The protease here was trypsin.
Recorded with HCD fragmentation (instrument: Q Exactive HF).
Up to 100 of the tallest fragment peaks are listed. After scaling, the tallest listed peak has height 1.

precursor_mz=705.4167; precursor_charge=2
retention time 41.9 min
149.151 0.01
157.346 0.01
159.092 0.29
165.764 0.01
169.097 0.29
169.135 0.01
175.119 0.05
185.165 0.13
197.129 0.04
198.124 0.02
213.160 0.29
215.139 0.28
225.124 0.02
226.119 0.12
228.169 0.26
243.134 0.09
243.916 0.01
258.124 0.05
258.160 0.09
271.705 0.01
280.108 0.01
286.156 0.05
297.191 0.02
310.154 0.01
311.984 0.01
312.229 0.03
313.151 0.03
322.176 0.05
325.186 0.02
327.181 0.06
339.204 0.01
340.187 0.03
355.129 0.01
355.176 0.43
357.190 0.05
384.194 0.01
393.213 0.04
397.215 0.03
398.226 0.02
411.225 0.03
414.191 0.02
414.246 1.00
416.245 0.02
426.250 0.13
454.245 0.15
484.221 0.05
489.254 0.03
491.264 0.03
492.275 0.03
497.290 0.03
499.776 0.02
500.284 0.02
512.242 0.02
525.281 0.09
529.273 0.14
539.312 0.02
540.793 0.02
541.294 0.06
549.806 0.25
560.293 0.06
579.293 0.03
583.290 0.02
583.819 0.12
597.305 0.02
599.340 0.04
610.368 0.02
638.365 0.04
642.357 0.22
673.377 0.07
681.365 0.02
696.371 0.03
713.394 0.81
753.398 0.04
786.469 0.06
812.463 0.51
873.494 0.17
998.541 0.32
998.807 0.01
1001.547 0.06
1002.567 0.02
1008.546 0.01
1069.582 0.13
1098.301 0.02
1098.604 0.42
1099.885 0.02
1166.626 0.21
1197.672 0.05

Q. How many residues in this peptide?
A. 12 residues in total.

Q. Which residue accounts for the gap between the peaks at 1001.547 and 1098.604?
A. Subtraction gives 97.057, which matches the residue mass of proline (P) (97.053).

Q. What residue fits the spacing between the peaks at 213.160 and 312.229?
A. Gap 99.069: valine (V), residue mass 99.068.

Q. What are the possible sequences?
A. LVVPQSLLAWQR (very high)

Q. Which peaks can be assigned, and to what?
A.
  159.092 imm W
  175.119 y1
  185.165 a2
  213.160 b2
  312.229 b3
  313.151 int PQS
  325.186 int VPQ
  489.254 y3
  492.275 y8-H2O 2+
  541.294 y9-NH3 2+
  549.806 y9 2+
  560.293 y4
  599.340 y10 2+
  673.377 y5
  786.469 y6
  873.494 y7
  1001.547 y8
  1098.604 y9
  1197.672 y10
Probably co-isolated: EIPAWVALDPAAR (2+), giving b2 243.134, b3 340.187, b4 411.225, y4 414.246, y5 529.273, b5 597.305, y6 642.357, b6 696.371, y7 713.394, y8 812.463, y9 998.541, y10 1069.582, y11 1166.626